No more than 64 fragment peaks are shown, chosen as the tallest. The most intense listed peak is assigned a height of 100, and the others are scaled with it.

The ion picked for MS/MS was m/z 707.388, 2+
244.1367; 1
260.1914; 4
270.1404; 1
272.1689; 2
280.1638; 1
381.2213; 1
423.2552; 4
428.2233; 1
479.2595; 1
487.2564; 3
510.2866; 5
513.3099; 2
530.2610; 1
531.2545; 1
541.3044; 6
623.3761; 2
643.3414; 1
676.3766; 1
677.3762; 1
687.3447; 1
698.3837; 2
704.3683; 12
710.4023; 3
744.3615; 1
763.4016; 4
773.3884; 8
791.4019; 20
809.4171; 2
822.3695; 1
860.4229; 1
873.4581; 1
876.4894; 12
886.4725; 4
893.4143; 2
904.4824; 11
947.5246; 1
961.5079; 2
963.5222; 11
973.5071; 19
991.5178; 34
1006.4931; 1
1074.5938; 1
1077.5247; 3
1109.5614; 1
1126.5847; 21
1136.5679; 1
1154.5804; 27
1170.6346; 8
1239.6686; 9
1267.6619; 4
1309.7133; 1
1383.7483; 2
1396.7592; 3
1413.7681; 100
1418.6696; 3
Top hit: SRPSLYSLSYIK (99%)
Mods: none
Monoisotopic mass: 1412.7664 Da
Matched intensity: 90%
Bonds covered: 9 of 11
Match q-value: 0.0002
Protein match: Ornithine decarboxylase antizyme 3 (Oaz3, Q9R109)
Position in protein: 6-17
Precursor neutral mass: 1412.761 Da
Assigned peaks:
m/z 1413.7681: precursor
m/z 991.5178: b9
m/z 1154.5804: b10
m/z 1126.5847: a10
m/z 791.4019: b7
m/z 973.5071: b9-H2O
m/z 876.4894: a8
m/z 704.3683: b6
m/z 904.4824: b8
m/z 963.5222: a9
m/z 1239.6686: a11
m/z 1170.6346: y10
m/z 773.3884: b7-H2O
m/z 541.3044: b5
m/z 510.2866: y4
m/z 1267.6619: b11
m/z 423.2552: y3
m/z 763.4016: a7
m/z 886.4725: b8-H2O
m/z 260.1914: y2
m/z 710.4023: y6
m/z 487.2564: b9-H2O²⁺
m/z 513.3099: a5
m/z 623.3761: y5
m/z 698.3837: precursor-H2O²⁺
m/z 676.3766: a6
m/z 1136.5679: b10-H2O
m/z 244.1367: b2
m/z 1309.7133: y11-NH3
m/z 428.2233: b4
m/z 873.4581: y7
m/z 687.3447: b6-NH3

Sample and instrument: The biological source of the sample is Mus musculus. Sample details: material: sperm from caudal epididymis; time: 8 weeks old; multiplexed genotypes: Tmem232 knockout and wild type. The sample was digested using trypsin. The instrument was timsTOF Pro. The peak lists were processed by MaxQuant, which moves fragments of known charge to their 1+ m/z.